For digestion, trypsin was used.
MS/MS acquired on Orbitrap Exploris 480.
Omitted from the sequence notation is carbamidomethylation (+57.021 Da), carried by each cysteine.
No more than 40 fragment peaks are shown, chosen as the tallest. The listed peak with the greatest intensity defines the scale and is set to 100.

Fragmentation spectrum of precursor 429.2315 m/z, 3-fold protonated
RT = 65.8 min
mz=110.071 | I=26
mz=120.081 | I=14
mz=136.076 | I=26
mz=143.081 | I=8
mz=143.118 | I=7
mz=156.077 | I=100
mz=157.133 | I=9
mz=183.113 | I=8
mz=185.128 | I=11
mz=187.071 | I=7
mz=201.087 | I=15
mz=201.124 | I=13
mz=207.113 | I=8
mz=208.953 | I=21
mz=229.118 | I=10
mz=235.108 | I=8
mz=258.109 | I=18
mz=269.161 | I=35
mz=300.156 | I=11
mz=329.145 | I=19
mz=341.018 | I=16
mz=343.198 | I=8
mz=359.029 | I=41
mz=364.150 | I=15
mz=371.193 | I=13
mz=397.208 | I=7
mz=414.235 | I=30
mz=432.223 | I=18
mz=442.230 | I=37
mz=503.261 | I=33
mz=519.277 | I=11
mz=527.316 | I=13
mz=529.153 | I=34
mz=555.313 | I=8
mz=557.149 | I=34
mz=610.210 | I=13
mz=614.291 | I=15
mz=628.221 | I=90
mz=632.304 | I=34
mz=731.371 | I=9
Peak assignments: 156.08: y1 | 269.16: y2 | 432.22: y3 | 503.26: y4 | 632.30: y5 | 731.37: y6 | 185.13: b2 | 442.23: b5 | 555.31: b6 | 614.29: y5-H2O | 157.13: a2 | 414.24: a5 | 527.32: a6 | 143.08: internal-AA | 187.07: internal-EG | 201.09: internal-AE | 201.12: internal-VE-CO | 207.11: internal-AY-CO | 229.12: internal-VE | 235.11: internal-AY | 258.11: internal-AEG | 300.16: internal-EGI | 329.15: internal-AAEG | 364.15: internal-EAY | 371.19: internal-AEGI | 110.07: imm H | 136.08: imm Y
Proposed sequence: IAAEGIVEAYIH
Confidence in the match: 85%
Other candidates: IAAEGLVEAYIH - 10%
Leucine and isoleucine cannot be told apart here.
Monoisotopic mass: 1284.6714 Da
Error: +1.0 ppm
Intensity explained: 64%
Measured neutral mass: 1284.673 Da